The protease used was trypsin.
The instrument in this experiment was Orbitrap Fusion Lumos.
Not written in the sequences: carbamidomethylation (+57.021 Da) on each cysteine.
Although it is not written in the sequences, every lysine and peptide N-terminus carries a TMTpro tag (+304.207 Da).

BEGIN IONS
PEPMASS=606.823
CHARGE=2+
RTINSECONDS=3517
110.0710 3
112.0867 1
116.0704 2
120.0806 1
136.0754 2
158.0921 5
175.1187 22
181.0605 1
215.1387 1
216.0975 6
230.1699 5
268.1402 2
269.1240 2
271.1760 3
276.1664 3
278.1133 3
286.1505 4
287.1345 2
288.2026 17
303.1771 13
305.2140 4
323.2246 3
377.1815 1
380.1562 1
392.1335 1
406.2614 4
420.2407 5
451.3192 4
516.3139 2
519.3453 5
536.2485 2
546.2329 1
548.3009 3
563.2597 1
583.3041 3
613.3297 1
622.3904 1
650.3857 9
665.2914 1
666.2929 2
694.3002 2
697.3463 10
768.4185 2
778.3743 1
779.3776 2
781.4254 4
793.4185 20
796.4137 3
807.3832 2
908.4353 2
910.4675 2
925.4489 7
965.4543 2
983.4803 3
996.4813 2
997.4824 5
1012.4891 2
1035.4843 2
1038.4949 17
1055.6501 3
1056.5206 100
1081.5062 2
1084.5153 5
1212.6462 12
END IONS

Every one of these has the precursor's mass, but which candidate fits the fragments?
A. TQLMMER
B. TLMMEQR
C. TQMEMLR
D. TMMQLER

The peptide is TLMMEQR (B). Compare the matched b and y ions: 3 for A, 10 for B, 5 for C and 4 for D.

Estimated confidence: very high, 99%
Ion assignments: 175.1187 (y1) | 303.1771 (y2) | 563.2597 (y4) | 694.3002 (y5) | 807.3832 (y6) | 406.2614 (b1) | 519.3453 (b2) | 650.3857 (b3) | 781.4254 (b4) | 910.4675 (b5) | 158.0921 (y1-NH3) | 286.1505 (y2-NH3) | 546.2329 (y4-NH3) | 622.3904 (a3) | 1212.6462 (prec) | 392.1335 (int MME) | 112.0867 (R-NH3 immonium) | 305.2140 (whole tag)